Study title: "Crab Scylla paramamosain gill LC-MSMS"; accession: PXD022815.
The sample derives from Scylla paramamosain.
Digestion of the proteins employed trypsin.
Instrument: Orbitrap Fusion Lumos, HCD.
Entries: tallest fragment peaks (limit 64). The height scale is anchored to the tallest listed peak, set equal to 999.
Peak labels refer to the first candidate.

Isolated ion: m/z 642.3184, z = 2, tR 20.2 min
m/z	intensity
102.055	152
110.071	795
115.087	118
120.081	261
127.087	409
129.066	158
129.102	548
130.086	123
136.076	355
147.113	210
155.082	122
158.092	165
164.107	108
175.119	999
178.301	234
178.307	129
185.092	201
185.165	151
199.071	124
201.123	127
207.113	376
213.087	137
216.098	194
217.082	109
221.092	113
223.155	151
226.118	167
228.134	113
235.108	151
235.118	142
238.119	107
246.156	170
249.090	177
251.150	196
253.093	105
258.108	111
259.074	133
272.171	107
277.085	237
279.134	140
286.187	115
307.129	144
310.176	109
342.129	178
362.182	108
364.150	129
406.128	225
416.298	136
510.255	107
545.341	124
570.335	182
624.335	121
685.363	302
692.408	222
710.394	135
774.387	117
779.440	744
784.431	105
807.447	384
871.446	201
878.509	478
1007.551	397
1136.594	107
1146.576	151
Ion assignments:
y1 +R 175.119
y3 +IK 416.298
y4 +E 545.341
y5 +F 692.408
y6 +S 779.440
y7 +V 878.509
y8 +E 1007.551
y9 +E 1136.594
b2 +M(+15.99)E 277.085
b3 +E 406.128
y1-NH3 158.092
y2-NH3 286.187
b2-CH4SO 213.087
b2-H2O 259.074
b3-CH4SO 342.129
a2 249.090
int SFE 364.150
imm E 102.055
imm F 120.081
Putative peptide: M(+15.99)EEVSFEIKR
Match confidence: secure, 99%
Precursor mass error: -0.4 ppm; Matched intensity: 37%; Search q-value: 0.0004; Order not shown by the fragments: I8-K9